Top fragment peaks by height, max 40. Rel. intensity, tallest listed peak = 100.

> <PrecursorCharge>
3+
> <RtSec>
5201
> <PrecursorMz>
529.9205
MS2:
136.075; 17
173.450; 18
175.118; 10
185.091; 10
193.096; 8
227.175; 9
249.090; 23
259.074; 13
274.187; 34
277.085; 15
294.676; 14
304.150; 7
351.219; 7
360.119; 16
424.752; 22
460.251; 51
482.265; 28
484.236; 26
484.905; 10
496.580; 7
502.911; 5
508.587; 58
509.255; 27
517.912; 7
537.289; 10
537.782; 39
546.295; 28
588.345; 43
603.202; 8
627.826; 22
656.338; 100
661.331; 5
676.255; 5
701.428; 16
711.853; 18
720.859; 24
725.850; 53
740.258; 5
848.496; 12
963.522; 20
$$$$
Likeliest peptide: M[+15.9949]EGYQDFLKGEVR
Confidence: high, 99%
Elemental formula: C69H106N18O23S
Calculated mass: 1586.7399 Da
Explained intensity: 75%
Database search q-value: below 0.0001
Protein's organism: [Clostridium] asparagiforme
Observed mass: 1586.740 Da
Ions assigned: immonium Y 136.075 | y1 175.118 | a2 249.090 | b2-H2O 259.074 | y2 274.187 | b2 277.085 | y5++ 294.676 | y6++ 351.219 | y7++ 424.752 | y4 460.251 | y8++ 482.265 | precursor-CH4SO+++ 508.587 | y9-H2O++ 537.289 | y9-NH3++ 537.782 | y9++ 546.295 | y5 588.345 | y10++ 627.826 | y11++ 656.338 | b6-CH4SO 676.255 | y6 701.428 | y12-H2O++ 711.853 | y12++ 720.859 | b6 740.258 | y7 848.496 | y8 963.522

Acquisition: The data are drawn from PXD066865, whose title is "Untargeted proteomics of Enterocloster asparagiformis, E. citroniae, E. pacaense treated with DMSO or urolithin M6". Experimental condition: material: cell lysate; treatment: vehicle (DMSO); time: 4 h. Proteins were digested with trypsin. Spectrometer: Orbitrap Fusion.